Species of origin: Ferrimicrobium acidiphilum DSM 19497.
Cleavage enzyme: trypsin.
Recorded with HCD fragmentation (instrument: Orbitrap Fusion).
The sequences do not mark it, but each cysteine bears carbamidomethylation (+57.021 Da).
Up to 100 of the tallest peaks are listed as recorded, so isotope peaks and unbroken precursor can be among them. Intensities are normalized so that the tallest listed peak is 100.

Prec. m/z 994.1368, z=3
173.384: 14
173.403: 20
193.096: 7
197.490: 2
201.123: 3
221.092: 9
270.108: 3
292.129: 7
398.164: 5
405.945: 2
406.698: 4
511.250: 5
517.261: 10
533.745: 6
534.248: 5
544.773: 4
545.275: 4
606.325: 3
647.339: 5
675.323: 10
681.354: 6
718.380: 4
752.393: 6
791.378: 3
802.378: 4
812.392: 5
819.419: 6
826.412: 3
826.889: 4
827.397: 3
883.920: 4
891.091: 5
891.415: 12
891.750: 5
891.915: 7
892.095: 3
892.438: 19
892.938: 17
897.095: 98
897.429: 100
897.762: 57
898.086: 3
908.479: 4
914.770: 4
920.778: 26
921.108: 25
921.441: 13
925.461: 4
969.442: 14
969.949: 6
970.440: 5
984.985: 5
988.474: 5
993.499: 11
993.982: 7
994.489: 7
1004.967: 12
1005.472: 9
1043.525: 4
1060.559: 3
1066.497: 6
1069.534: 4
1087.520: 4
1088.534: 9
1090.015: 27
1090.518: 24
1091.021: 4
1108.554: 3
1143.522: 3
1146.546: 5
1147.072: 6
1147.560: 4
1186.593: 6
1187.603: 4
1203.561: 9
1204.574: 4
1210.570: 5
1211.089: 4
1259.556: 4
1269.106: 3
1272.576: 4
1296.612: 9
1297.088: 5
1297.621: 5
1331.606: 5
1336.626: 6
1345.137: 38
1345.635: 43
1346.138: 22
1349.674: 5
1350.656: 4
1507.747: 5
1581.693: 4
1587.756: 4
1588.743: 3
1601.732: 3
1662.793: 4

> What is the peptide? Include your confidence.
GYAPGDQIGLAGVEASYQN[Deamidated]YLHGTPGSEK, probable, 95%

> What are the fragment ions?
897.429 y26(3+)+i | 897.095 y26(3+) | 897.762 y26(3+)+2i | 1345.635 y26(2+)+i | 1345.137 y26(2+) | 1090.015 y21(2+) | 920.778 y27(3+) | 921.108 y27(3+)+i | 1090.518 y21(2+)+i | 1346.138 y26(2+)+2i | 969.442 y18(2+) | 921.441 y27(3+)+2i | 891.415 y16(2+) | 1004.967 y19(2+) | 517.261 y5 | 675.323 y7 | 221.092 b2 | 1005.472 y19(2+)+i | 1296.612 y25(2+) | 1203.561 y11 | 1088.534 y10 | 891.915 y16(2+)+i | 292.129 b3 | 193.096 a2 | 969.949 y18(2+)+i | 1336.626 y26-NH3(2+) | 812.392 y8 | 1146.546 y22(2+) | 511.250 internal PGDQI | 988.474 parent-NH3(3+) | 398.164 internal PGDQ | 1331.606 y12 | 1210.570 y23(2+) | 1043.525 b11 | 1581.693 y14 | 406.698 y8(2+) | 545.275 y10(2+)+i | 1204.574 y11+i | 826.889 y15(2+) | 544.773 y10(2+) | 1272.576 b25-NH3(2+) | 802.378 b8 | 925.461 y9 | 1091.021 y21(2+)+2i | 791.378 y14(2+) | 270.108 internal PGD | 827.397 y15(2+)+i